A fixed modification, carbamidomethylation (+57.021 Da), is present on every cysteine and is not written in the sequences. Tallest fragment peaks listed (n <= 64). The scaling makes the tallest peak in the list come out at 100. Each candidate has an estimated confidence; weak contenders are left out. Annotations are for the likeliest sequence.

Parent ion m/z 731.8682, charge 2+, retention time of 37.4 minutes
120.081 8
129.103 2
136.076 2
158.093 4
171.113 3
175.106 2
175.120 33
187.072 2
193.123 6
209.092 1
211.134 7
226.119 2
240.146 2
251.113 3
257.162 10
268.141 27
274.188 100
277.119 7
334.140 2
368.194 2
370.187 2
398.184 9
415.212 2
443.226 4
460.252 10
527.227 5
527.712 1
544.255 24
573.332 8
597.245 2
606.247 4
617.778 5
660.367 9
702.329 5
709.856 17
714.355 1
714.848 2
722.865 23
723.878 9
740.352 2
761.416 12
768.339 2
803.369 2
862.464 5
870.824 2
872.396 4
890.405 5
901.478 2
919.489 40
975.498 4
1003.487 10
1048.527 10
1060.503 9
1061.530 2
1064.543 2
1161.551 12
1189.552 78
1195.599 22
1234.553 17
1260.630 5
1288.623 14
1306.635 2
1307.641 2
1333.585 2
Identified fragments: {"175.120": "y1", "274.188": "y2", "460.252": "y4", "573.332": "y5", "660.367": "y6", "761.416": "y7", "862.464": "y8", "919.489": "y9", "1048.527": "y10", "1195.599": "y11", "268.141": "b2", "415.212": "b3", "544.255": "b4", "702.329": "b6", "803.369": "b7", "890.405": "b8", "1003.487": "b9", "1060.503": "b10", "1189.552": "b11", "1288.623": "b12", "158.093": "y1-NH3", "257.162": "y2-NH3", "443.226": "y4-NH3", "901.478": "y9-H2O", "251.113": "b2-NH3", "398.184": "b3-NH3", "527.227": "b4-NH3", "872.396": "b8-H2O", "240.146": "a2", "975.498": "a9", "1161.551": "a11", "1260.630": "a12", "722.865": "prec-H2O++", "171.113": "internal LG", "187.072": "internal EG", "277.119": "internal FE", "334.140": "internal FEG", "120.081": "imm. F"}
Candidates:
1. (-17.03)-QRFEGTTSLGEVR, probability 0.99
Mods: cyclisation to pyroglutamate on the N-terminus
Molecular formula: C62H99N19O22
Monoisotopic mass: 1461.7212 Da
Mass error: +0.4 ppm
Share of listed intensity explained: 84%
Bonds covered: 11 of 12
Protein's organism: Homo sapiens
Residues the ladder does not order: Q1-R2

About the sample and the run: The sample is from Homo sapiens. Fragmentation technique: HCD.